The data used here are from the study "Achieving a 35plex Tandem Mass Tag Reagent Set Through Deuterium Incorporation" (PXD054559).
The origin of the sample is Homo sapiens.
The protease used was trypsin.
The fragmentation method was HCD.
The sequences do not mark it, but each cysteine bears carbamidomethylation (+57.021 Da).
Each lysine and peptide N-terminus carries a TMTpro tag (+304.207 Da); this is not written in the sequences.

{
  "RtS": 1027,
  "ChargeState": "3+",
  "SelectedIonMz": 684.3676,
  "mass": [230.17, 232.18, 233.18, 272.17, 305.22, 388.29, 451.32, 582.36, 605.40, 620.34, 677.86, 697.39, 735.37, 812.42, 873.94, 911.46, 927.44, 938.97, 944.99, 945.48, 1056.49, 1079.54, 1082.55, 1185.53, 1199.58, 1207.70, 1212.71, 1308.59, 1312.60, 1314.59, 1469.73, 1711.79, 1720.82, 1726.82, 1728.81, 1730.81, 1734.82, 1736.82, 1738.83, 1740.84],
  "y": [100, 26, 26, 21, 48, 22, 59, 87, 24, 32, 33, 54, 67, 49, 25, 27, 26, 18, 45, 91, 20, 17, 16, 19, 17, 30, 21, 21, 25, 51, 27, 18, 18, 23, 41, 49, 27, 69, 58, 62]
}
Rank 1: KEEEDDDMK
Confidence in the match: 99%
Modifications: only the fixed ones
Elemental formula: C68[13C]21H146N14[15N]6O31S
Precursor mass error: +4.8 ppm
Matched intensity: 34%
Bond coverage: 7 of 8
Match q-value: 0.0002
Order taken from the database: K1-E2
Peak identities: y(1) (451.32), y(2) (582.36), y(3) (697.39), y(4) (812.42), y(5) (927.44), y(6) (1056.49), y(7) (1185.53), b(5)^2+ (620.34), b(6)^2+ (677.86), b(7) (1469.73), b(7)^2+ (735.37), whole tag (305.22)